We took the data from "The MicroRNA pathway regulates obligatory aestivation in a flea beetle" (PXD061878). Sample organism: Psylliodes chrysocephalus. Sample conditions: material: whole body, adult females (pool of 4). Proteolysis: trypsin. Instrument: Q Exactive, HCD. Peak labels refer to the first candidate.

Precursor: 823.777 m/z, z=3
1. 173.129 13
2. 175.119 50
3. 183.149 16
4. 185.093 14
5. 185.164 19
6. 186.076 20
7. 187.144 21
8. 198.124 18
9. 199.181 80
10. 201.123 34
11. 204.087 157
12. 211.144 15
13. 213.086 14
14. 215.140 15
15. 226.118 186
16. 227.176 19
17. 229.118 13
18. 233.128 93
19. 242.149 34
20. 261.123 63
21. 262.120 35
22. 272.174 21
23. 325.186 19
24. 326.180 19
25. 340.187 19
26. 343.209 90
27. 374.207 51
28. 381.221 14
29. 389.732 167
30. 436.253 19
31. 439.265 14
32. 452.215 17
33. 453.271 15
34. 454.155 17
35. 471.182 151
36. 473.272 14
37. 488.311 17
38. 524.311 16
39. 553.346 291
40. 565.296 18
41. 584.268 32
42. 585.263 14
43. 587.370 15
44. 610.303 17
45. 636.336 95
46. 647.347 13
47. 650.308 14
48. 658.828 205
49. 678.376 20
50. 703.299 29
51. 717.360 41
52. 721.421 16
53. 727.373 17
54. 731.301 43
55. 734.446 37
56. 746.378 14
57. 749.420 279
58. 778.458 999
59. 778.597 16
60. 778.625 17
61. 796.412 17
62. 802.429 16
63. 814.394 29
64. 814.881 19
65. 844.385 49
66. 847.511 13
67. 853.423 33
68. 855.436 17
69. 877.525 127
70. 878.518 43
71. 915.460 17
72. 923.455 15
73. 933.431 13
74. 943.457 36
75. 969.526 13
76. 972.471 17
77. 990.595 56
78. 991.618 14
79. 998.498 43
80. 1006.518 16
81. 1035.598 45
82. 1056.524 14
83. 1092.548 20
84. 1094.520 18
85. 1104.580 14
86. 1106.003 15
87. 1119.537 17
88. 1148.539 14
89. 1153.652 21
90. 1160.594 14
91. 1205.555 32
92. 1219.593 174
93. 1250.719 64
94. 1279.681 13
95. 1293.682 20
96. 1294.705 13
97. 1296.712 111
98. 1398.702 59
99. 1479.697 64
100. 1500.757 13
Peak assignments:
* 175.12 = y(1)
* 183.15 = int. LP-CO
* 185.09 = int. DP-CO
* 198.12 = int. PQ-CO
* 199.18 = int. IL-CO
* 211.14 = int. LP
* 213.09 = int. DP
* 226.12 = int. PQ
* 227.18 = int. IL
* 233.13 = int. PY-CO
* 261.12 = int. PY
* 325.19 = int. VPQ
* 326.18 = y(3)-NH3
* 340.19 = int. PEI
* 343.21 = y(3)
* 374.21 = int. PYL
* 381.22 = y(7)-NH3 2+
* 389.73 = y(7) 2+
* 436.25 = int. PQPI
* 439.27 = y(8) 2+
* 452.22 = int. PQPE
* 453.27 = int. PEIL
* 471.18 = int. PGSND
* 473.27 = int. PYLV
* 553.35 = y(5)
* 565.30 = int. PQPEI
* 636.34 = b(6)
* 721.42 = a(7)
* 749.42 = b(7)
* 778.46 = y(7)
* 877.53 = y(8)
* 1104.58 = b(11)
* 1219.59 = b(12)
* 1250.72 = y(11)
* 1479.70 = b(14)
Assignment: APQPEILPGSNDPYLVPQPIPAR
Certainty: very strong
Modifications: none
Matched intensity: 64%
Bond coverage: 10 of 22
Protein: Uncharacterized protein (PSYICH_LOCUS5185, A0A9P0CKU1)
Residues whose order the peaks leave open: A1-I6, P8-N11, P13-Y14, P17-Q18, P19-I20, P21-A22